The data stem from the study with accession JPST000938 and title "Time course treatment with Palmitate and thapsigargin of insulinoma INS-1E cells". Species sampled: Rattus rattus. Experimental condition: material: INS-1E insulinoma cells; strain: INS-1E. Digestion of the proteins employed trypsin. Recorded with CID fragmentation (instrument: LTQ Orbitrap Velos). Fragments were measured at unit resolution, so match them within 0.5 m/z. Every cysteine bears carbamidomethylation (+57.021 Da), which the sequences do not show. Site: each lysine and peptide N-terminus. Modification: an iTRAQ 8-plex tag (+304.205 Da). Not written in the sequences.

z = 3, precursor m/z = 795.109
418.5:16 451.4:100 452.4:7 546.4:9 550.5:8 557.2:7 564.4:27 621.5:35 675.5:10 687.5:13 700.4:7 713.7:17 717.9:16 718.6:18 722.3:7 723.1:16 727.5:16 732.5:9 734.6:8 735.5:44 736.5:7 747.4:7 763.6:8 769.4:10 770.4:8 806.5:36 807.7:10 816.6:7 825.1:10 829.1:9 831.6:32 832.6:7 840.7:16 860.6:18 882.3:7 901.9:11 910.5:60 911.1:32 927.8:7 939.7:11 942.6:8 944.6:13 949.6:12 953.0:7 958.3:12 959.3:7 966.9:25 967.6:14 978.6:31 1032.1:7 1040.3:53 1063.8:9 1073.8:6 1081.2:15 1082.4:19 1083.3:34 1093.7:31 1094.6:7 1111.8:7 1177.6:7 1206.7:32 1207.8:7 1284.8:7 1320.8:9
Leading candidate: LYSM[+15.9949]EGVGTDAVIYLK
P(correct): 0.90
Other possibilities: none
Share of listed intensity explained: 32%
Protein match: Protein-serine/threonine kinase (Pdk3, A6IPZ9)
Location: 344-359
Residues whose order the peaks leave open: L1-E5, G6-D10
Peaks accounted for:
| m/z | ion |
|---|---|
| 451.4 | y1 |
| 564.4 | y2 |
| 727.5 | y3 |
| 840.7 | y4 |
| 939.7 | y5 |
| 944.6 | b5 |
| 687.5 | b10++ |
| 723.1 | b11++ |
| 829.1 | b13++ |
| 910.5 | b14++ |
| 966.9 | b15++ |
| 546.4 | y2-H2O |
| 763.6 | b12-H2O++ |
| 958.3 | b15-H2O++ |
| 452.4 | y1 iso1 |